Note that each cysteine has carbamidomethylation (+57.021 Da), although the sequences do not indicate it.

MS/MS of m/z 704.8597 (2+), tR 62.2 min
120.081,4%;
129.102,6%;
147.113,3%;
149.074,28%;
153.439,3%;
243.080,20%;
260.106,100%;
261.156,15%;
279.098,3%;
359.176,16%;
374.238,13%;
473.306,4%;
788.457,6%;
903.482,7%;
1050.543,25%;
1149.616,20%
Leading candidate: MQVFDTVDVINK (99%)
Elemental formula: C62H101N15O20S
Intensity explained: 87%
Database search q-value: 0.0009
Observed mass: 1407.705 Da
Order not shown by the fragments: M1-Q2, T6-D8
Identified fragments:
  260.106 b2+
  1050.543 y9+
  243.080 b2-NH3+
  1149.616 y10+
  359.176 b3+
  261.156 y2+
  374.238 y3+
  903.482 y8+
  788.457 y7+
  129.102 y1-H2O+
  473.306 y4+
  120.081 Imm-F
  147.113 y1+

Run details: Peptides were produced with trypsin as the protease. Acquisition was done on Q Exactive Plus.